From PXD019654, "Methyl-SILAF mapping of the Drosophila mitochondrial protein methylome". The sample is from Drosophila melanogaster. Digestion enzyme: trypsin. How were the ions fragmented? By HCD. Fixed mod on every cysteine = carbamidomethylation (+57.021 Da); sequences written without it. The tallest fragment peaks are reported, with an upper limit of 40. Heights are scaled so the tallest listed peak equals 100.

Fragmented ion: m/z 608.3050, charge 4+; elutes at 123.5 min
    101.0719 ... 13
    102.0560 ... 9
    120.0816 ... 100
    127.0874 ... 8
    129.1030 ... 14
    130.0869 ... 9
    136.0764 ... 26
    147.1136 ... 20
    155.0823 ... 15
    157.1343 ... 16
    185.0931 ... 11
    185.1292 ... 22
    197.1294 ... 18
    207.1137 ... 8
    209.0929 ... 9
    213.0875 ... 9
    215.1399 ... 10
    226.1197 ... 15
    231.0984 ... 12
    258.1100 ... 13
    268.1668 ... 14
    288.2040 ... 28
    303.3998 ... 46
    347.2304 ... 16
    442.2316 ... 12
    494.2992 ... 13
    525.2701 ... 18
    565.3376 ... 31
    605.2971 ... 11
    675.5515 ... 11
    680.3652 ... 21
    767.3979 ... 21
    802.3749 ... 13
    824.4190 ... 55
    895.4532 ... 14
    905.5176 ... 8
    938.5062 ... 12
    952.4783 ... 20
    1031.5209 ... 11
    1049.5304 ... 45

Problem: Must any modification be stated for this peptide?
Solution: No, none.

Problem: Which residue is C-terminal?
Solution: Lysine, i.e. K.

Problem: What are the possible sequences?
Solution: LAQEYAGSFALTEPGAGSDAFSLK
Probability correct: 0.99

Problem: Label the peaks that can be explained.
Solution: 101.0719 (immonium Q), 102.0560 (immonium E), 120.0816 (immonium F), 127.0874 (PG-CO internal), 129.1030 (y1-H2O), 130.0869 (y1-NH3), 136.0764 (immonium Y), 147.1136 (y1), 155.0823 (PG internal), 157.1343 (a2), 185.1292 (b2), 197.1294 (LT-H2O internal), 213.0875 (TE-H2O internal), 215.1399 (LT internal), 226.1197 (PGA internal), 231.0984 (TE internal), 258.1100 (QE internal), 347.2304 (y3), 442.2316 (b4), 494.2992 (y4), 525.2701 (y11 2+), 565.3376 (y5), 605.2971 (b5), 680.3652 (y6), 767.3979 (y7), 802.3749 (b8-H2O), 824.4190 (y8), 895.4532 (y9), 952.4783 (y10), 1031.5209 (y11-H2O), 1049.5304 (y11)

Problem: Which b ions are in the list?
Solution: b2, b4 and b5.

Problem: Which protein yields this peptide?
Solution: Short/branched chain specific acyl-CoA dehydrogenase, mitochondrial (CG3902, Q95U46), residues 146 to 169 (not unique: other genes encoding it, 1).

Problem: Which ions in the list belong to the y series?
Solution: y1, y3, y4, y5, y6, y7, y8, y9, y10 and y11.

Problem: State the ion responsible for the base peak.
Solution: At m/z 120.0816: immonium F, corresponding to the immonium ion of phenylalanine.